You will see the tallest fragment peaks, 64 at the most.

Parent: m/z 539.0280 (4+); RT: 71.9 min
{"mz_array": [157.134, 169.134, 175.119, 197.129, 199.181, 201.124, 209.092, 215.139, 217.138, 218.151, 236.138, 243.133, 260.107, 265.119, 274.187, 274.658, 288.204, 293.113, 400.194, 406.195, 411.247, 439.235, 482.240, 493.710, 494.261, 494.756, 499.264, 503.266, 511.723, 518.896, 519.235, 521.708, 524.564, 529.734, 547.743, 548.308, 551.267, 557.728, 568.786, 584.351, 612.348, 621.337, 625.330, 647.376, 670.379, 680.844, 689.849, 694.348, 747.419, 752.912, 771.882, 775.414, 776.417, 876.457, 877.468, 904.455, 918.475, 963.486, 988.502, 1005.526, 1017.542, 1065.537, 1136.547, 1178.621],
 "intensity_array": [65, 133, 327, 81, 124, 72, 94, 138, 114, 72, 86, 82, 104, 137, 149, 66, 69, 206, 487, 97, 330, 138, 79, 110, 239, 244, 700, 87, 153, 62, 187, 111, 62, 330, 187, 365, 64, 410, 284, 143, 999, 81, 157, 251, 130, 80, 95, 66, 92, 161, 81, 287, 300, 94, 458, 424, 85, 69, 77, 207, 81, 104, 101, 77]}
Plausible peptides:
#1 RQDVLYELMQTEVHHVR | very strong, 99%
Mods: none | Molecular formula: C93H149N29O28S | Error: -0.9 ppm | Matched intensity: 69% | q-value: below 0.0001 | Protein's organism: Homo sapiens | Residues whose order the peaks leave open: R1-D3
Ion assignments: y1+ 175.119; EL-CO internal 215.139; EL internal 243.133; MQ internal 260.107; YE-CO internal 265.119; y2+ 274.187; y4++ 274.658; YE internal 293.113; b3+ 400.194; LYE internal 406.195; y3+ 411.247; y7++ 439.235; b4-NH3+ 482.240; y8-H2O++ 494.261; y8-NH3++ 494.756; b4+ 499.264; y8++ 503.266; y4+ 548.308; y9++ 568.786; a5+ 584.351; b5+ 612.348; y10++ 625.330; y5+ 647.376; y11++ 689.849; a6+ 747.419; b6+ 775.414; y6+ 776.417; a7+ 876.457; y7+ 877.468; b7+ 904.455; y8-NH3+ 988.502; y8+ 1005.526; b8+ 1017.542

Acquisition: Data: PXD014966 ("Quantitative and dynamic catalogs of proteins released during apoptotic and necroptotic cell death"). This sample is of Homo sapiens origin. Urea denaturation and sonication, DTT reduction, iodoacetamide alkylation, LysC/trypsin overnight digestion, C18 StageTip cleanup; label-free LC-MS/MS on Orbitrap instruments. The sample: treatment: vehicle (DMSO); time: 7 h; method: label-free. Digested with trypsin. Dissociation method: HCD.